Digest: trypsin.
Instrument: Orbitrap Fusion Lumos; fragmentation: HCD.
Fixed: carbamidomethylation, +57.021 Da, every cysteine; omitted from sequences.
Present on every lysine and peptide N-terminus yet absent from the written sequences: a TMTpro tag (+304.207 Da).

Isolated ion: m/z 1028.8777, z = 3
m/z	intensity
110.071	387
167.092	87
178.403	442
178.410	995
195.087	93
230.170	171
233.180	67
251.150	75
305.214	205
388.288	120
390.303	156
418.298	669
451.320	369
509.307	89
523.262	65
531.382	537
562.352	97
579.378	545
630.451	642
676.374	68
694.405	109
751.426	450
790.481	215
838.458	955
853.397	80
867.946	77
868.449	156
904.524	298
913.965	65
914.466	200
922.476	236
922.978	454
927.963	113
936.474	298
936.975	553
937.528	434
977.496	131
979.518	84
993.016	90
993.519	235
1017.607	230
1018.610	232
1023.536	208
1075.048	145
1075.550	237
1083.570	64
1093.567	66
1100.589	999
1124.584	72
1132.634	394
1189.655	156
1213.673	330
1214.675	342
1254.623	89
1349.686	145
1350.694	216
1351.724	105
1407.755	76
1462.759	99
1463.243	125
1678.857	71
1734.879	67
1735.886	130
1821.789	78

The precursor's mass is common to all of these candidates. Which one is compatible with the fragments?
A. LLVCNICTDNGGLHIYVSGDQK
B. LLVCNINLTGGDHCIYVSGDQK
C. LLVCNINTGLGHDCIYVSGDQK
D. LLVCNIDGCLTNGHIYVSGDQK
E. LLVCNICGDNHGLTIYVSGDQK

Which one? D, LLVCNIDGCLTNGHIYVSGDQK. Matched b and y ion counts: 17 for A, 17 for B, 17 for C, 22 for D and 17 for E.

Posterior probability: 0.99
What each peak is: 110.071 = immonium H; 167.092 = int GH-CO; 195.087 = int GH; 251.150 = int HI; 305.214 = whole tag; 390.303 = a1+; 418.298 = b1+; 451.320 = y1+; 531.382 = b2+; 562.352 = y2-NH3+; 579.378 = y2+; 630.451 = b3+; 694.405 = y3+; 751.426 = y4+; 790.481 = b4+; 838.458 = y5+; 904.524 = b5+; 927.963 = b14-NH3++; 936.474 = b14++; 936.975 = b14++ M+1; 937.528 = y6+; 993.016 = b15++; 1017.607 = b6+; 1018.610 = b6+ M+1; 1083.570 = y7-NH3+; 1100.589 = y7+; 1132.634 = b7+; 1189.655 = b8+; 1213.673 = y8+; 1214.675 = y8+ M+1; 1349.686 = b9+; 1350.694 = b9+ M+1; 1407.755 = y10+; 1462.759 = b10+; 1734.879 = b13+; 1735.886 = b13+ M+1